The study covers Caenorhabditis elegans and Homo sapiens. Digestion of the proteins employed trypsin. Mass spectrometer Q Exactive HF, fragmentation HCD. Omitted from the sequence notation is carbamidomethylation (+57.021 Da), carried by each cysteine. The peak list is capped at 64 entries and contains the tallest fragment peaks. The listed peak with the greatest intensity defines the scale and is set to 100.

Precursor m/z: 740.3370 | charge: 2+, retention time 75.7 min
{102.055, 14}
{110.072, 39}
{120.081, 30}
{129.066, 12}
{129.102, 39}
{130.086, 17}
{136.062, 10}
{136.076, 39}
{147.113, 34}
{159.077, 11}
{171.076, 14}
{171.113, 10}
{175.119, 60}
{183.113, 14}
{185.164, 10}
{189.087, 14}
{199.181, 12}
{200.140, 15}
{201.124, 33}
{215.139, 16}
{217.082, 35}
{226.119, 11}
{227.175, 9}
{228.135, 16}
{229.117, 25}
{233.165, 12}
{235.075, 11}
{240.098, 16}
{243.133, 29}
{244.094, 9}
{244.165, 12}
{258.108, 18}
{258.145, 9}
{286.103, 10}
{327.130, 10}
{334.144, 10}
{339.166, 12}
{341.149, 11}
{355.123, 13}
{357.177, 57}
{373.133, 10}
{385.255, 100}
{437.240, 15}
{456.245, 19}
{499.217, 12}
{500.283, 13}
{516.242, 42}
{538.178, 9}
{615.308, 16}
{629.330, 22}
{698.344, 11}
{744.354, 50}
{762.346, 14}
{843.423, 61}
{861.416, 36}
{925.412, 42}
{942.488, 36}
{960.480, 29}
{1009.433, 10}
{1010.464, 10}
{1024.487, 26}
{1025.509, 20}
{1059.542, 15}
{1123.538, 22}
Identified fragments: 102.055 immonium E; 175.119 y1; 189.087 a2; 217.082 b2; 286.103 b3-H2O; 334.144 int SM[Oxidation]V; 373.133 b4-H2O; 385.255 y3; 500.283 y4; 538.178 b5; 629.330 y5; 744.354 y6; 843.423 y7; 942.488 y8
Suggested sequence: TDSSM[Oxidation]VVDEDPLR
Conf.: 0.99
PTMs: oxidation on M5
Elemental formula: C59H98N16O26S
Calculated mass: 1478.6559 Da
Precursor mass error: +2.4 ppm
Bond coverage: 8 of 12
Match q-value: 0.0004
Protein's organism: Caenorhabditis elegans
Precursor neutral mass: 1478.659 Da